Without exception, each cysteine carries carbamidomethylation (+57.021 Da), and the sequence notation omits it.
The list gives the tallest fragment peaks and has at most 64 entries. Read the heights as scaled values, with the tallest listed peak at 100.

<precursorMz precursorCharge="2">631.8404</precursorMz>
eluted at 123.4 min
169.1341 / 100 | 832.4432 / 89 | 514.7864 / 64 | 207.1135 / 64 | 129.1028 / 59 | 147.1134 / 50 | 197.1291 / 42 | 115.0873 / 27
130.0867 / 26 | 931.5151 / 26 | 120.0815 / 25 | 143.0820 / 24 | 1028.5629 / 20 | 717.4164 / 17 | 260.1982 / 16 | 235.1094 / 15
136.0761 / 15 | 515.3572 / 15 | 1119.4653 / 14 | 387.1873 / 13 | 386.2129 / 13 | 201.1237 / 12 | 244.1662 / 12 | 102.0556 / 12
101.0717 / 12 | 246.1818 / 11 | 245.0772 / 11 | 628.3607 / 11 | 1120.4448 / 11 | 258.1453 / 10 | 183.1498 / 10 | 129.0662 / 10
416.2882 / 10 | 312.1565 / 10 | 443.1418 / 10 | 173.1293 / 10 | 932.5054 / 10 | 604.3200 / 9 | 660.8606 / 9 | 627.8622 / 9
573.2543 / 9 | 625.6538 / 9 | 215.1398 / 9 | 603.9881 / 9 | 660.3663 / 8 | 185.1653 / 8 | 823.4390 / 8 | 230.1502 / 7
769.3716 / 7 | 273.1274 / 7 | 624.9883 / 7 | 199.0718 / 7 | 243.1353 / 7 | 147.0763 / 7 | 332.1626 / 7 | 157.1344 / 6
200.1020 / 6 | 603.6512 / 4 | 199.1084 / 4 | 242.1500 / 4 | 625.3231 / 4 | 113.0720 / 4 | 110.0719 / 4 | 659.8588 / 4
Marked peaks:
147.1134  y1
260.1982  y2
416.2882  y4
515.3572  y5
717.4164  y7
832.4432  y8
931.5151  y9
1028.5629  y10
514.7864  y10^2
235.1094  b2
332.1626  b3
129.1028  y1-H2O
130.0867  y1-NH3
207.1135  a2
169.1341  int(PV-CO)
197.1291  int(PV)
312.1565  int(PVN[+0.9840])
120.0815  imm(F)
Matches:
1. SFPVN[+0.9840]SDVGVLK (very strong)
Formula: C57H91N13O19 | Precursor error: +8.6 ppm | From protein: Coatomer subunit delta (ARCN1, P48444) | Position in protein: 352-363 | Species: Homo sapiens | Precursor neutral mass: 1261.666 Da | Order taken from the database: S1-F2, S6-D7, G9-V10

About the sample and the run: Source species: Homo sapiens. Recorded for this sample: method: Q Exactive, LC-MS/MS. Peptides were produced with trypsin as the protease. Tandem mass spectra were obtained by HCD.